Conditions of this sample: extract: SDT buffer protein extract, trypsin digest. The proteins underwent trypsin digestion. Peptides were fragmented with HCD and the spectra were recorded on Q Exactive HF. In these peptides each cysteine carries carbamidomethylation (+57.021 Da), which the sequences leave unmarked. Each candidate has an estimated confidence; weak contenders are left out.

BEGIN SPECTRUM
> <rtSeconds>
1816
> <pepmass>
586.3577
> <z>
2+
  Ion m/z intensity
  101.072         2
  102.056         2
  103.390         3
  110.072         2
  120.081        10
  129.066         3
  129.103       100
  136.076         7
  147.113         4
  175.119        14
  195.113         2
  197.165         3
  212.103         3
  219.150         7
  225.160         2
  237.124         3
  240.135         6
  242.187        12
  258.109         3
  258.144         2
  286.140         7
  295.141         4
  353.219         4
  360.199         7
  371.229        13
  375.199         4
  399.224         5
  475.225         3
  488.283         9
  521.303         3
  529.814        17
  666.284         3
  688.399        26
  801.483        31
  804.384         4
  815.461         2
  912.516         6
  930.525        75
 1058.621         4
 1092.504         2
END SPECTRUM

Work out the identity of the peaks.
175.119: y1, 375.199: y3, 488.283: y4, 688.399: y6, 801.483: y7, 930.525: y8, 1058.621: y9, 529.814: y9++, 242.187: b2, 371.229: b3, 912.516: y8-H2O, 521.303: y9-NH3++, 225.160: b2-NH3, 353.219: b3-H2O, 240.135: int KE-H2O, 258.144: int KE, 102.056: E immonium

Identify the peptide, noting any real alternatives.
IKELTVLAER - confident
Probably co-isolated: VFEQYCKDTIDGQR/3 at m/z 586.94, with 360.199: y3, 475.225: y4, 804.384: y7, 1092.504: y9